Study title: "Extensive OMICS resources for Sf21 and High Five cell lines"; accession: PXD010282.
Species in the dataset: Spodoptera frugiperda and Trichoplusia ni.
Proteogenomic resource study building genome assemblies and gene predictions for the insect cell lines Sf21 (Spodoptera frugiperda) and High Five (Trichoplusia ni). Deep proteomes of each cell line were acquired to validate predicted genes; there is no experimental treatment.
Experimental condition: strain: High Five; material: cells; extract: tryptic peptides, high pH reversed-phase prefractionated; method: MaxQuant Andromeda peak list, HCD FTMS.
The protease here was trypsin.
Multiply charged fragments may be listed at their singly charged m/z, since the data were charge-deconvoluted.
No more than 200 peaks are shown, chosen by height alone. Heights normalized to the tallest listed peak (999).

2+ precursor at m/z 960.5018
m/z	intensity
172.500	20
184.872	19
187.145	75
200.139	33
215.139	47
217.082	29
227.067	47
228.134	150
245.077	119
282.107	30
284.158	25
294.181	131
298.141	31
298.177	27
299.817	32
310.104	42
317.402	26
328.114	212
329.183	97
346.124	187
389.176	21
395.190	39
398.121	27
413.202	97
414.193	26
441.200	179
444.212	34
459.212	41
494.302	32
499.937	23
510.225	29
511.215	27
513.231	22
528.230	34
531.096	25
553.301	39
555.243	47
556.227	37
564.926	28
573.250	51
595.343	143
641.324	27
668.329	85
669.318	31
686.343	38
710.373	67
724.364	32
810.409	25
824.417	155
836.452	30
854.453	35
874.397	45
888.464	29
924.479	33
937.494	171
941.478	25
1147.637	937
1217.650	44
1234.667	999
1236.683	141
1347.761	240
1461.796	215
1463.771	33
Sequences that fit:
- EDTLNISPILNDTSIFK, 99%
Precursor mass error: +0.1 ppm
Matched intensity: 81%
Cleavages seen: 12 of 16
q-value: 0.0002
Residues the ladder does not order: E1-D2, P8-I9, S14-I15, F16-K17
Ion assignments: {"1234.67": "y11", "1147.64": "y10", "1347.76": "y12", "1461.80": "y13", "328.11": "b3-H2O", "346.12": "b3", "441.20": "b4-H2O", "937.49": "y8", "824.42": "y7", "228.13": "internal LN", "595.34": "y5", "294.18": "y2", "245.08": "b2", "329.18": "internal TLN", "668.33": "b6-H2O", "187.15": "internal TL-CO", "710.37": "y6", "573.25": "b5", "215.14": "internal TL", "227.07": "b2-H2O", "555.24": "b5-H2O", "1217.65": "y11-NH3", "459.21": "b4", "553.30": "internal PILND", "686.34": "b6", "556.23": "b5-NH3", "444.21": "internal DTLN", "200.14": "internal LN-CO", "494.30": "y4", "669.32": "b6-NH3", "217.08": "a2", "298.18": "internal ISP"}